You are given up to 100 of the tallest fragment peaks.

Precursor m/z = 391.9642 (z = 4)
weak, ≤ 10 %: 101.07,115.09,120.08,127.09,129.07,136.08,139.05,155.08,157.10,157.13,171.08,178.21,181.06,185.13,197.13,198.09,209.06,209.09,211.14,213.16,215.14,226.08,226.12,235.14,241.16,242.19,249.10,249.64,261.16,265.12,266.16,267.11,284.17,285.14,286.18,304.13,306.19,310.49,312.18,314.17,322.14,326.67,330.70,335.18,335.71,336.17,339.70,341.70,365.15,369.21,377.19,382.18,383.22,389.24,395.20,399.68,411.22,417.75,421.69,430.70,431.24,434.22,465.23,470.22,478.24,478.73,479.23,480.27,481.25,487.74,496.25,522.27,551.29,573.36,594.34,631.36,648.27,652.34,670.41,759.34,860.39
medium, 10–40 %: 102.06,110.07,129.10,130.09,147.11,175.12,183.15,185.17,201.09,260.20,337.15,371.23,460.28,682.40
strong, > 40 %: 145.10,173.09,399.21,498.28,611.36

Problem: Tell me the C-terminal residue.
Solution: Arginine (R).

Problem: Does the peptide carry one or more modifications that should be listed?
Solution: Yes, the peptide is modified: oxidation on M1.

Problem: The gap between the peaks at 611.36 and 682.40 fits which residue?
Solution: The difference is 71.04, which corresponds to alanine (A), residue mass 71.04.

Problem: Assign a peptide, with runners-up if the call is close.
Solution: M[Oxidation]SKKAGYTAIVSHR 99%

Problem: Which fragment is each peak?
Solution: 498.28 = y(4)+, 611.36 = y(5)+, 399.21 = y(3)+, 175.12 = y(1)+, 371.23 = internal-AIVS, 682.40 = y(6)+, 110.07 = immonium H, 286.18 = internal-TAI, 136.08 = immonium Y, 306.19 = y(5)++, 341.70 = y(6)++, 312.18 = y(2)+, 481.25 = y(4)-NH3+, 249.64 = y(4)++, 594.34 = y(5)-NH3+, 382.18 = y(3)-NH3+, 480.27 = y(4)-H2O+, 304.13 = internal-GYT-H2O, 322.14 = internal-GYT, 335.18 = y(9)+++, 171.08 = b(2)-CH4SO+, 383.22 = y(7)-H2O++